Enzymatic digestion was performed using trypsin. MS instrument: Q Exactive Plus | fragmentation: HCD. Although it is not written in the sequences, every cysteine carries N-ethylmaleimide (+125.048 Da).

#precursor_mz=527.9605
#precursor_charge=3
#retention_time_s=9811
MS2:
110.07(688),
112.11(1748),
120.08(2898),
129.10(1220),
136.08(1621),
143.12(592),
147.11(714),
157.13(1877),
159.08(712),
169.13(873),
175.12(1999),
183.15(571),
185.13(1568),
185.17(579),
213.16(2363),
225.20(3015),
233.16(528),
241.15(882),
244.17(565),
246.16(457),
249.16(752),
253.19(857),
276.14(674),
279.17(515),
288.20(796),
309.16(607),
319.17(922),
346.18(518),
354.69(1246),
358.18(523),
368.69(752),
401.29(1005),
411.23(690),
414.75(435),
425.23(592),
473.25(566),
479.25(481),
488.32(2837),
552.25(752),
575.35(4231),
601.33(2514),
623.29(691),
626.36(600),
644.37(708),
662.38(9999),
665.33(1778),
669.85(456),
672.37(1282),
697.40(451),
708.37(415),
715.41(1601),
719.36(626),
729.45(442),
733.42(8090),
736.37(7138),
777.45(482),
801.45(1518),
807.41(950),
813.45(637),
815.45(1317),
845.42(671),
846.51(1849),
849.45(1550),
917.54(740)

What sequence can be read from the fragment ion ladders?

Precursor m/z = 527.9605, charge = 3+, neutral mass = 1580.860 Da.

Here is the y series, read from the C-terminus and starting from water plus a proton (19.018):
y1 175.12: +156.10 = R
y2 288.20: +113.08 = L/I
y3 401.29: +113.09 = L/I
y4 488.32: +87.03 = S
y5 575.35: +87.03 = S
y6 662.38: +87.03 = S
y7 733.42: +71.04 = A
y8 846.51: +113.09 = L/I
y9 917.54: +71.03 = A
Gap between the last y ion and the whole peptide (MH+): 664.33 = a stretch of undetermined residues

The b ions, taken from the N-terminus, build up from a proton (1.007):
b2 276.14: +275.13 = a gap consistent with F + Q, or K + M(+15.99)
b4 552.25: +276.11 = a gap consistent with E + F
b5 665.33: +113.08 = L/I
b6 736.37: +71.04 = A
b7 849.45: +113.08 = L/I

Partial sequence: [275.13][276.11]LALASSSLLR. Any L could be I.

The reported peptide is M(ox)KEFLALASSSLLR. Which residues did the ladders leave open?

275.13 Da is M(ox)K, whose residues add up to 275.130.
276.11 Da is EF, whose residues add up to 276.111.
The peptide's calculated mass is 1580.860 Da.

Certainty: 99%
Annotation:
120.08,Imm-F
157.13,internal-LA-28
159.08,internal-AS
175.12,y1
185.13,internal-LA
276.14,b2
279.17,y5-18^2+
288.20,y2
368.69,b6^2+
401.29,y3
414.75,y8-18^2+
425.23,b7^2+
488.32,y4
552.25,b4
575.35,y5
601.33,b5-64
644.37,y6-18
662.38,y6
665.33,b5
672.37,b6-64
708.37,a6
715.41,y7-18
733.42,y7
736.37,b6
846.51,y8
849.45,b7
917.54,y9